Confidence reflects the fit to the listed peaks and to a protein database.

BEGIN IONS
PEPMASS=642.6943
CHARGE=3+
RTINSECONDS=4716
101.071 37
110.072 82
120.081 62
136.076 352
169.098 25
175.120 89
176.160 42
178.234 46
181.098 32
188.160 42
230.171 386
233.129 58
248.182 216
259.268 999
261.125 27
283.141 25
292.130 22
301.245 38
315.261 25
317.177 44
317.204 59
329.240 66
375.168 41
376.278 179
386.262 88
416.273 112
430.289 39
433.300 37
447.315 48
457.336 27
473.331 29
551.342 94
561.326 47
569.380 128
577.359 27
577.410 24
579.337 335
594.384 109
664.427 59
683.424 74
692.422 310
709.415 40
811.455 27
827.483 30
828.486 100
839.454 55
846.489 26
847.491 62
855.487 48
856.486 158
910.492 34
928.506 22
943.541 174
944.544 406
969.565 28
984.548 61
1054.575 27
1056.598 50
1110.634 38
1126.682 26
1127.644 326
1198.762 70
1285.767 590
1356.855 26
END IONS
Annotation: y1 +R 175.12, y5 569.38, y6 +N 683.42, y7 +Y 846.49, y8 +P 943.54, b1 +(+229.16)-V 329.24, b2 +S 416.27, b3 +Y 579.34, b4 +L 692.42, b5 +Y 855.49, y9-NH3 1054.58, b3-H2O 561.33, a1 301.25, a3 551.34, a4 664.43, internal NPA 283.14, internal PYN 375.17, Q immonium 101.07, Y immonium 136.08, intact tag 230.17
First choice: (+229.16)-VSYLYQPYNPAILR
Est. probability: 0.99
Elemental formula: C89[13C]4H141N20[15N]O23; Theoretical neutral mass: 1925.0614 Da; Backbone bonds with an ion: 10 of 13; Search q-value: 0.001; Order not shown by the fragments: P10-L13

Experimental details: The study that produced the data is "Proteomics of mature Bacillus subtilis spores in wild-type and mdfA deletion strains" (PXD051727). Sample organism: Bacillus subtilis PY79. Sample details: strain: PY79; material: mature spores; extract: high pH reversed-phase peptide fraction; fraction: 7. Digestion: trypsin. The experiment used Orbitrap Fusion as its mass spectrometer.